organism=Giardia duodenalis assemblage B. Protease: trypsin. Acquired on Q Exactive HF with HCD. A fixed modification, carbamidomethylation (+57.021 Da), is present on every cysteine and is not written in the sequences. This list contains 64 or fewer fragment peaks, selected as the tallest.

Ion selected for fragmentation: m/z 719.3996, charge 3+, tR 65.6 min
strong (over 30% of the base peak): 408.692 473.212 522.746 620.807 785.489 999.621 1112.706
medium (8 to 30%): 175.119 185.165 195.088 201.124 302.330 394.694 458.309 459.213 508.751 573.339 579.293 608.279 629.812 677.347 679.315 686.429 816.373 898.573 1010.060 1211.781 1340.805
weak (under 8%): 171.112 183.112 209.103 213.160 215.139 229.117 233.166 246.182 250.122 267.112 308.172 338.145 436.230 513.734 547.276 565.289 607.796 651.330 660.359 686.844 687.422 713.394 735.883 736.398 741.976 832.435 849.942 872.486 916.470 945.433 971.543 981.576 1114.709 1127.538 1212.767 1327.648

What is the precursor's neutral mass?
The calculation (m/z − 1.00728) × 3 returns 2155.177 Da.

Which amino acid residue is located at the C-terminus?
Arginine, R.

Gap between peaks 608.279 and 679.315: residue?
It works out to 71.036, which fits alanine (A) (residue mass 71.037).

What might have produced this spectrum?
HGIQGDAHEVLTLVLDAVIR
Match probability: 99%

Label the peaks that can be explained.
b9²⁺ = 473.212, b10²⁺ = 522.746, y9 = 999.621, b12-H2O²⁺ = 620.807, y7 = 785.489, y10 = 1112.706, b8²⁺ = 408.692, y8 = 898.573, y4 = 458.309, b11²⁺ = 579.293, b12²⁺ = 629.812, b6 = 608.279, b7 = 679.315, y5 = 573.339, b2 = 195.088, y11 = 1211.781, y1 = 175.119, y19²⁺ = 1010.060, b13-H2O²⁺ = 677.347, internal VL-CO = 185.165, internal EV-CO = 201.124, b8 = 816.373, y12 = 1340.805, b3 = 308.172, internal AH = 209.103, internal VL = 213.160, b4 = 436.230, internal AHE = 338.145, internal LT = 215.139, internal EV = 229.117, prec-H2O³⁺ = 713.394, b14²⁺ = 735.883, b16²⁺ = 849.942, internal GI = 171.112

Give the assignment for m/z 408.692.
The peak at m/z 408.692 is b8²⁺: the first 8 residues (HGIQGDAH), charge 2+.